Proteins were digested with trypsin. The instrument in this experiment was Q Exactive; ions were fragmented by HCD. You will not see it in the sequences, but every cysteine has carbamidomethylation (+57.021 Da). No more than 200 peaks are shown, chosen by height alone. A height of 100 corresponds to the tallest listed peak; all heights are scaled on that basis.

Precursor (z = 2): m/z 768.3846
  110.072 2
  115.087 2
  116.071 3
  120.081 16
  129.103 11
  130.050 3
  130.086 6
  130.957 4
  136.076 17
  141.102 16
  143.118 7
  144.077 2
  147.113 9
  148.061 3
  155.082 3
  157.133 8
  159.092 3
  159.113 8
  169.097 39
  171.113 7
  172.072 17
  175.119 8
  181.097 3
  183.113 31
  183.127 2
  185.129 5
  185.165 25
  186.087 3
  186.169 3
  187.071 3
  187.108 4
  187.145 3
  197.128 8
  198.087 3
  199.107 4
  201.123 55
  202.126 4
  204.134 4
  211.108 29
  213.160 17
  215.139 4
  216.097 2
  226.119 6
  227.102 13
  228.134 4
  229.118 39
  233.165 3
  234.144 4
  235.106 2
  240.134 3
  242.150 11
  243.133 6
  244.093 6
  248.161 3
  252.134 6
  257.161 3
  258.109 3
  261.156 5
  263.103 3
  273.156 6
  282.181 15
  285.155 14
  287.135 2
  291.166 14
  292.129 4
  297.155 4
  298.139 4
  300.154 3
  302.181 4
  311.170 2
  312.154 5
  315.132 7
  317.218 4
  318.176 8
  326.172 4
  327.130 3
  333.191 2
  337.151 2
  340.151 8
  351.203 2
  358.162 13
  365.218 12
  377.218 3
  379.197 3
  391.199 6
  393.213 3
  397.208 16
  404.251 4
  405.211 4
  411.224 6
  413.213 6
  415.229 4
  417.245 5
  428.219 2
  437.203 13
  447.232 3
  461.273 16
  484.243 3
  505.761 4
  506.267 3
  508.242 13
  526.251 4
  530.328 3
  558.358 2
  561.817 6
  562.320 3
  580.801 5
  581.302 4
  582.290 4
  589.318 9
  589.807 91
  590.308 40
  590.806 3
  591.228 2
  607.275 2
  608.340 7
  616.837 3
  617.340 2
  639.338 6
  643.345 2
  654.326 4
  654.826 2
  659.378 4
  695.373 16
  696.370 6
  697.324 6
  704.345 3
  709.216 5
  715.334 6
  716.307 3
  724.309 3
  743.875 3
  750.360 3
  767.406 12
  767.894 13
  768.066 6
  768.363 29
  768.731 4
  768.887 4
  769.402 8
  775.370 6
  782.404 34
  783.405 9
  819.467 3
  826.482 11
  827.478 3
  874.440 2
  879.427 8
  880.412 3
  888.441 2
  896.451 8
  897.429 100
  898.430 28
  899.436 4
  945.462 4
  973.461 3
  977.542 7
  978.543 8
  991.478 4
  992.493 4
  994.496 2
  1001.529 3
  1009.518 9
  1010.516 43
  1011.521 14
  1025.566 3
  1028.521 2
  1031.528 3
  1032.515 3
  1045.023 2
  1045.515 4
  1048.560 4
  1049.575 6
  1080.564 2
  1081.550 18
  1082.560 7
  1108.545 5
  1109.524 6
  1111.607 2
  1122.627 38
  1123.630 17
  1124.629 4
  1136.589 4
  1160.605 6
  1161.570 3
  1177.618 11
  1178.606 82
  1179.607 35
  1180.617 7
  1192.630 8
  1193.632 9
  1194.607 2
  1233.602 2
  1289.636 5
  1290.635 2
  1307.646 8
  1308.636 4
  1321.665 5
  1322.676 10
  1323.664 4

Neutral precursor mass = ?
1534.755 Da; that is (m/z − 1.00728) times 2.

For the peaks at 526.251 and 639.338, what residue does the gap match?
The gap equals 113.087 and corresponds to leucine or isoleucine (L/I), which has a residue mass of 113.084.

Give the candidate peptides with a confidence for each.
EVEPALN[+0.9840]SSFGLGSK [firm, 99%]

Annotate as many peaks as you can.
y1	147.113
y2	234.144
y3	291.166
y4	404.251
y5	461.273
y6	608.340
y7	695.373
y8	782.404
y9	897.429
y10	1010.516
y10 2+	505.761
y11	1081.550
y12	1178.606
y12 2+	589.807
y13	1307.646
y13 2+	654.326
b2	229.118
b3	358.162
b5	526.251
b6	639.338
y1-H2O	129.103
y1-NH3	130.086
y3-H2O	273.156
y9-H2O	879.427
y9-NH3	880.412
y12-H2O	1160.605
y12-NH3	1161.570
y12-H2O 2+	580.801
y13-H2O	1289.636
b2-H2O	211.108
b3-H2O	340.151
b4-H2O	437.203
b5-H2O	508.242
a2	201.123
int. PA-CO	141.102
int. GL-CO	143.118
int. AL-CO	157.133
int. PA	169.097
int. GL	171.113
int. AL	185.129
int. EP-CO	199.107
int. EP	227.102
int. GLG	228.134
int. SF	235.106
int. PAL	282.181
int. SFG	292.129
int. EPA	298.139
int. ALN[+0.9840]	300.154
int. VEP	326.172
int. VEPA	397.208
int. SFGL	405.211
int. EPAL	411.224
int. PALN[+0.9840]S	484.243
imm(F)	120.081
a2 M+1	202.126
y10 2+ M+1	506.267
y12-H2O 2+ M+1	581.302
y12 2+ M+1	590.308
y12 2+ M+2	590.806
y13 2+ M+1	654.826
y8 M+1	783.405
y9 M+1	898.430
y9 M+2	899.436
y10 M+1	1011.521
y11 M+1	1082.560
y12 M+1	1179.607
y12 M+2	1180.617
y13-H2O M+1	1290.635